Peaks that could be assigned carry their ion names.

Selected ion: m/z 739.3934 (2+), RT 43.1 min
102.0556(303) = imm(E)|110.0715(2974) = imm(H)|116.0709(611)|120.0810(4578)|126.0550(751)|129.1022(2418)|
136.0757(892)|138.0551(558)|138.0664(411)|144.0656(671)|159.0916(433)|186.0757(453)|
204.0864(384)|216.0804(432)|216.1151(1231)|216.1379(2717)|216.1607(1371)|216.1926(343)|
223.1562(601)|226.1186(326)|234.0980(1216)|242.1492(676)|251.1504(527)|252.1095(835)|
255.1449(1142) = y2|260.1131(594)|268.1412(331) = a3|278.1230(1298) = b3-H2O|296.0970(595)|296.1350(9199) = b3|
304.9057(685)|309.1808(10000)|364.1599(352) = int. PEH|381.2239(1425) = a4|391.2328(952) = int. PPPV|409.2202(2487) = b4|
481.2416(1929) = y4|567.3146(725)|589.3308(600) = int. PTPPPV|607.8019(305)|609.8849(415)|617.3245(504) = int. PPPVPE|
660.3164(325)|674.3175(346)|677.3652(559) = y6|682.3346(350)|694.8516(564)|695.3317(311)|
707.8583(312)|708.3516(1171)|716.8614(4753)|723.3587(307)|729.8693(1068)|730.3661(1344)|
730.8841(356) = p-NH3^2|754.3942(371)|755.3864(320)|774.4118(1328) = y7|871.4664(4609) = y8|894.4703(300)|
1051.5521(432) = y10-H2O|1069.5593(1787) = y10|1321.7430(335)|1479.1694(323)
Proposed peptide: GTHIPTPPPVPEHV
Confidence: almost certain
PTMs: none | Formula: C68H104N18O19 | Mass error: -0.2 ppm | Explained intensity: 40% | Bond coverage: 7 of 13 | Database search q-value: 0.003

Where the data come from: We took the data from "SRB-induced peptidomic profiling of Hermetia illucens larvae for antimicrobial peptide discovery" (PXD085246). Species: Hermetia illucens. Conditions of this sample: material: whole larvae; time: fifth-instar larvae, 24 h after challenge; treatment: untreated control; extract: 8 M urea lysate, ultrafiltration filtrate (peptides). No enzymatic digestion preceded the measurement of these peptides. The instrument in this experiment was Q Exactive HF-X; ions were fragmented by HCD.